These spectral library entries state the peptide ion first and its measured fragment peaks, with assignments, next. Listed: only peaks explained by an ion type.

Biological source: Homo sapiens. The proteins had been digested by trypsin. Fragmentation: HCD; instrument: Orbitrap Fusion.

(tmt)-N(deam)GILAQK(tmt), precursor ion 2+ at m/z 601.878
- 230.1694 (1.000) intact tag
- 345.1964 (0.168) b1
- 374.2236 (0.033) a2
- 376.2750 (0.401) y1
- 402.2204 (0.159) b2
- 487.3063 (0.196) a3
- 504.3325 (0.141) y2
- 515.2997 (0.279) b3
- 575.3677 (0.177) y3
- 592.8622 (0.039) precursor-18^2
- 593.3647 (0.063) precursor-17^2
- 628.3850 (0.179) b4
- 671.4249 (0.036) y4-17
- 688.4548 (0.173) y4
- 699.4205 (0.167) b5
- 801.5240 (0.034) y5
- 858.5688 (0.109) y6
Reliability: confident

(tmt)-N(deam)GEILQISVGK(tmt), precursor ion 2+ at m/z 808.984
- 230.1696 (0.779) intact tag
- 242.1484 (0.047) int LQ
- 300.1553 (0.056) int GEI
- 345.1961 (1.000) b1
- 355.2318 (0.031) int ILQ
- 376.2751 (0.204) y1
- 402.2161 (0.036) b2
- 413.2397 (0.033) int GEIL
- 433.2961 (0.381) y2
- 503.2654 (0.079) a3
- 531.2597 (0.288) b3
- 532.3614 (0.149) y3
- 616.3500 (0.130) a4
- 619.3962 (0.370) y4
- 644.3444 (0.256) b4
- 729.4349 (0.055) a5
- 732.4820 (0.199) y5
- 757.4285 (0.207) b5
- 799.9750 (0.040) precursor-18^2
- 843.5157 (0.048) y6-17
- 857.4958 (0.070) a6
- 860.5370 (0.162) y6
- 885.4866 (0.353) b6
- 973.6249 (0.135) y7
- 998.5715 (0.153) b7
- 1067.6018 (0.062) b8-18
- 1068.5770 (0.033) b8-17
- 1085.6055 (0.116) b8
- 1086.7086 (0.051) y8
- 1166.6705 (0.033) b9-18
- 1184.6624 (0.054) b9
- 1241.6826 (0.032) b10
- 1272.7686 (0.338) y10
Reliability: confident

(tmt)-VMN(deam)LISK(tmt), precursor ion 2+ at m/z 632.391
- 230.1697 (1.000) intact tag
- 301.2435 (0.267) a1
- 329.2378 (0.340) b1
- 376.2753 (0.246) y1
- 460.2802 (0.174) b2
- 463.3072 (0.258) y2
- 575.3043 (0.751) b3
- 689.4774 (0.560) y4
- 804.5012 (0.211) y5
- 935.5419 (0.158) y6
Reliability: confident